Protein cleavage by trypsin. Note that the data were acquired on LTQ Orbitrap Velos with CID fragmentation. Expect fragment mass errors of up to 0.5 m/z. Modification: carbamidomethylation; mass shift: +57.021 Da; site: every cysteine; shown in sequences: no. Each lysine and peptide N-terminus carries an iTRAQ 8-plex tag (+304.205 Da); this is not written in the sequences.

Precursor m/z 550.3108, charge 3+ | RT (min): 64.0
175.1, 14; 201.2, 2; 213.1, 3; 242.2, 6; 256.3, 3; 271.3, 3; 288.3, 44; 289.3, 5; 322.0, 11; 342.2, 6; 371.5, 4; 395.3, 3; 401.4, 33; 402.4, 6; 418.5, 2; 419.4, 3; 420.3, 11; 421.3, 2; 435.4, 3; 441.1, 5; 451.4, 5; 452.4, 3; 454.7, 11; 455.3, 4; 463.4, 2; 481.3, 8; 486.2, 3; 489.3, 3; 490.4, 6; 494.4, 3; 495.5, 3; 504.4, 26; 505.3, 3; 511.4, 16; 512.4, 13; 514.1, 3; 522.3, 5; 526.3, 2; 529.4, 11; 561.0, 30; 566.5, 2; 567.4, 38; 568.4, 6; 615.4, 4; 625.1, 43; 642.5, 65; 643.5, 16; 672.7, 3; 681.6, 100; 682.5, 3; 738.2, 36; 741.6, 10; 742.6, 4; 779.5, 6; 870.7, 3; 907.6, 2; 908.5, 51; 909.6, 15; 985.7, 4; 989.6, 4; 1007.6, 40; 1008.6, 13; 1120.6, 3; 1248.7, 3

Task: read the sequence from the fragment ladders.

A precursor at m/z 550.3108 with charge 3+ means a neutral mass of 1647.911 Da.

y series, read from the C-terminus, beginning at water plus a proton (19.018):
y1 175.1: +156.1 = R
y2 288.3: +113.2 = L/I
y3 401.4: +113.1 = L/I
y4 529.4: +128.0 = Q
y5 642.5: +113.1 = L/I
y6 741.6: +99.1 = V
y7 870.7: +129.1 = E
y8 985.7: +115.0 = D
MH+ exceeds the last y ion by 663.2, corresponding to a gap that this step does not resolve

b series from the N-terminal end, starting value H+ (1.007):
b1 420.3: +419.3 = D with the terminal +304.21
b2 567.4: +147.1 = F
b4 779.5: +212.1 = a gap, perhaps D + P, or L/I + V
b5 908.5: +129.0 = E
b6 1007.6: +99.1 = V
b7 1120.6: +113.0 = L/I
b8 1248.7: +128.1 = Q
The whole peptide (MH+ - H2O) lies 382.2 above the last b ion, matching a gap that this step does not resolve

Given the precursor mass, the b ion at 567.4 and the y ion at 985.7 break bonds that are 96.8 apart: P

The sequence assigned to this spectrum is DFPDEVLQLIR, and its computed mass is 1647.914 Da. The steps do not tell L from I, so the letters chosen there are not shown by the ladders.

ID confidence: near certain, 99%
Fragment matches: 681.6: b9 2+, 642.5: y5, 908.5: b5, 288.3: y2, 625.1: b8 2+, 1007.6: b6, 567.4: b2, 738.2: b10 2+, 401.4: y3, 561.0: b7 2+, 504.4: b6 2+, 511.4: y4-H2O, 643.5: y5 isotope, 909.6: b5 isotope, 175.1: y1, 1008.6: b6 isotope, 454.7: b5 2+, 322.0: y5 2+, 420.3: b1, 529.4: y4, 741.6: y6, 779.5: b4, 568.4: b2 isotope, 402.4: y3 isotope, 615.4: y10 2+, 371.5: y6 2+, 985.7: y8, 742.6: y6 isotope, 989.6: b6-H2O, 1120.6: b7, 495.5: b6-H2O 2+, 1248.7: b8, 271.3: y2-NH3, 870.7: y7, 421.3: b1 isotope